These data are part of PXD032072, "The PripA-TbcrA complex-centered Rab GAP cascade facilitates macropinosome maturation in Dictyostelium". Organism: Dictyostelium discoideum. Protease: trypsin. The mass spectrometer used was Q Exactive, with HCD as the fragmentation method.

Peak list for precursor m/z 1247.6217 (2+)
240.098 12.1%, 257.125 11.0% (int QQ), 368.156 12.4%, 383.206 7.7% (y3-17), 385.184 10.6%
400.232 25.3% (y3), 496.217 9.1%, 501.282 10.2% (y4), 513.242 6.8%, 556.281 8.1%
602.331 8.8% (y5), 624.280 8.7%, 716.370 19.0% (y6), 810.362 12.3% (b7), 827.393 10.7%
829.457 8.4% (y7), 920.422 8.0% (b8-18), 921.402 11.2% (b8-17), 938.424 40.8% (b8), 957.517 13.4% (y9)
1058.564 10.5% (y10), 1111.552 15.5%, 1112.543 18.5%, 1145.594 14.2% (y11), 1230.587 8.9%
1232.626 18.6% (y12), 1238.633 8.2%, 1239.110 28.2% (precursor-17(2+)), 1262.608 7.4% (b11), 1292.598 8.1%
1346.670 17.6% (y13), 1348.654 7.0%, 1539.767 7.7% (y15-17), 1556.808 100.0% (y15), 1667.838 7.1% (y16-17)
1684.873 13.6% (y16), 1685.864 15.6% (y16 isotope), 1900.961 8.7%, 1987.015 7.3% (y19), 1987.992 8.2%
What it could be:
#1 KYSESSQQPLNSSTGAINTTPQR (very strong, 99%)
Modified residues: none; Intensity explained: 72%; Bond coverage: 13 of 22; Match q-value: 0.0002; Measured neutral mass: 2493.229 Da; Stretches of unproven order: K1-E4, S5-Q7, P9-L10, G15-A16, P21-R23